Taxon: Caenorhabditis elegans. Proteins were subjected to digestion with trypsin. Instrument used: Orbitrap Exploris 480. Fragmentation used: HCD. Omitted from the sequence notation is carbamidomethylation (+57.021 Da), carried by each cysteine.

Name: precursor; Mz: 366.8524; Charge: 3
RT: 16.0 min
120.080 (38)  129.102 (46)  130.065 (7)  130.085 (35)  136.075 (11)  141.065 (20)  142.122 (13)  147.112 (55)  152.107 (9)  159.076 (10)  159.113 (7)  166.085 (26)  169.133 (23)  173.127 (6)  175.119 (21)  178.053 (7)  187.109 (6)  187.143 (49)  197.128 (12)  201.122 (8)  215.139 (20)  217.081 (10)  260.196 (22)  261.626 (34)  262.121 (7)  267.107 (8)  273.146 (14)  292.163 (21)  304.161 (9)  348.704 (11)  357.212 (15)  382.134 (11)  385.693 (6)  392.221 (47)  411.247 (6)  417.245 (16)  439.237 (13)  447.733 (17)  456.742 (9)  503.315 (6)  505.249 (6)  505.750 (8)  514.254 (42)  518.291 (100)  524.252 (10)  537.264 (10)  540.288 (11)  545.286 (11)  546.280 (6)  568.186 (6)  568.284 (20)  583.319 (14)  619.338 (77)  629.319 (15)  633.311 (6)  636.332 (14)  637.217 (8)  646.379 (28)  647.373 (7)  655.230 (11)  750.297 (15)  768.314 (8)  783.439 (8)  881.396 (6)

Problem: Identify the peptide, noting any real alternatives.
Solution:
#1 ADEHGESILK, probability 99%

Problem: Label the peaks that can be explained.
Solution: y1-H2O (129.102) | y1-NH3 (130.085) | y1 (147.112) | a2 (159.076) | y3²⁺ (187.143) | y2 (260.196) | internal DEH (382.134) | y7²⁺ (392.221) | y8-H2O²⁺ (447.733) | y8²⁺ (456.742) | y9-H2O²⁺ (505.249) | y9²⁺ (514.254) | y6 (646.379) | y7 (783.439)

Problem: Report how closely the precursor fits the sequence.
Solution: theoretical_mz=366.8524; error=+0.1 ppm.

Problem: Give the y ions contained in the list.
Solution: y1, y2, y3, y6, y7, y8 and y9.